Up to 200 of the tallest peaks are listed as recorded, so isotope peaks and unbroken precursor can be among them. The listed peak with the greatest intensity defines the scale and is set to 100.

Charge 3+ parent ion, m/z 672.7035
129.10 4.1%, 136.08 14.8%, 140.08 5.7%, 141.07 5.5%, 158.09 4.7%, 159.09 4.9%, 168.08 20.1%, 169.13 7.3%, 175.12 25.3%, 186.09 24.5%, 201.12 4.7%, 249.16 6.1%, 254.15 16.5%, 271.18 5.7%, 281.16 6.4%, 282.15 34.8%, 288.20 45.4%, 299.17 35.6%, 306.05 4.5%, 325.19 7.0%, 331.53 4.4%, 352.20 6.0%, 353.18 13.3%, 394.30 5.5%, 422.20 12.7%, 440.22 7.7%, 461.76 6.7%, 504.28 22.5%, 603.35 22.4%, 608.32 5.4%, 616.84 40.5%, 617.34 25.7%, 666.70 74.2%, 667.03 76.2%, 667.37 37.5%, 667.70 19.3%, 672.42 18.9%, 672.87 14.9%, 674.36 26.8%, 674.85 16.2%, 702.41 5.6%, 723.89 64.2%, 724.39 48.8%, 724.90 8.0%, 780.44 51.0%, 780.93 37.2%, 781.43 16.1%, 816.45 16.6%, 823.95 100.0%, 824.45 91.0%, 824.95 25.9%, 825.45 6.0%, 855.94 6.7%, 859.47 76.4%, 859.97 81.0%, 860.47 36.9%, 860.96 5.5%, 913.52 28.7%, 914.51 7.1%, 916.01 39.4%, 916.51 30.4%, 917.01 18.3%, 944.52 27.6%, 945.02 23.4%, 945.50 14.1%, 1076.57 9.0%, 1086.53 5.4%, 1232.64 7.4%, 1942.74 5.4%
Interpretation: QGLASLVDRYPNVVSEIR (prob. 0.99)
Modified residues: none
Theoretical neutral mass: 2015.0800 Da
Intensity explained: 89%
Bonds covered: 16 of 17
Source protein: Acetylornithine aminotransferase (argD, Q57F57)
Measured neutral mass: 2015.089 Da
Annotation:
immonium Y: 136.08
a2: 158.09
b2-H2O: 168.08
y1: 175.12
b2: 186.09
SL internal: 201.12
a3: 271.18
b3-H2O: 281.16
b3-NH3: 282.15
y2: 288.20
b3: 299.17
b4-H2O: 352.20
b4-NH3: 353.18
b5-NH3: 440.22
b9-H2O^2+: 461.76
y4: 504.28
y5: 603.35
y10-NH3^2+: 608.32
y10^2+: 616.84
y10^2+ M+1: 617.34
precursor-H2O^3+: 666.70
precursor-H2O^3+ M+1: 667.03
precursor-H2O^3+ M+2: 667.37
precursor-H2O^3+ M+3: 667.70
y11^2+: 674.36
y11^2+ M+1: 674.85
y6: 702.41
y12^2+: 723.89
y12^2+ M+1: 724.39
y13^2+: 780.44
y13^2+ M+1: 780.93
y7: 816.45
y14^2+: 823.95
y14^2+ M+1: 824.45
y14^2+ M+2: 824.95
y14^2+ M+3: 825.45
b16-H2O^2+: 855.94
y15^2+: 859.47
y15^2+ M+1: 859.97
y15^2+ M+2: 860.47
y8: 913.52
y16^2+: 916.01
y16^2+ M+1: 916.51
y16^2+ M+2: 917.01
y17^2+: 944.52
y17^2+ M+1: 945.02
y9: 1076.57

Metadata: Sample from Brucella abortus. The sample: strain: 104-M; material: cells. Protease used: trypsin. Spectrometer: Q Exactive.